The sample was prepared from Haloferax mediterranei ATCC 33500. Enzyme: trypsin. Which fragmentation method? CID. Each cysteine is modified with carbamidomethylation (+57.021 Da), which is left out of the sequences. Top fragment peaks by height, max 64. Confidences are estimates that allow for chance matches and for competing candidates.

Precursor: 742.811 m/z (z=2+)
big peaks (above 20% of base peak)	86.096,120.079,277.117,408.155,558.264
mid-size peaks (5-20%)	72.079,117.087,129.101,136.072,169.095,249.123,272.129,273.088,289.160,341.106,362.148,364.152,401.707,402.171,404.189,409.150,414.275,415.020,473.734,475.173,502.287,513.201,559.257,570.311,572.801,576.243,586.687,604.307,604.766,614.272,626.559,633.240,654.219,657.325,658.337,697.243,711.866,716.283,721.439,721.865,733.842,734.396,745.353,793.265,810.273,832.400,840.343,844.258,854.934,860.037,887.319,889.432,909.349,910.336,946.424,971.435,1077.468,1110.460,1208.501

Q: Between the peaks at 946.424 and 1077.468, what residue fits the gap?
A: The interval measures 131.044 and matches methionine (M), residue mass 131.040.

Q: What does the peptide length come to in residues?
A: 13 amino acid residues.

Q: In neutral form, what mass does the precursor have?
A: Take the m/z, subtract 1.00728, multiply what remains by 2, and you get 1483.607 Da.

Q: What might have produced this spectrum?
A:
  FEMMDSSVPGDNR, 0.99

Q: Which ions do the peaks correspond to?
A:
y2 289.160
y3 404.189
y5 558.264
y6 657.325
y9 946.424
y10 1077.468
y11 1208.501
y11²⁺ 604.766
b2 277.117
b3 408.155
b5 654.219
b7-H2O 810.273
b8-H2O 909.349
a2 249.123
imm V 72.079
imm F 120.079

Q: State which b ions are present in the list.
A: b2, b3 and b5.

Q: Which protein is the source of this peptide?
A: PHA granule-associated protein PhaP (phaP, I3R9Z2), residues 66 to 78.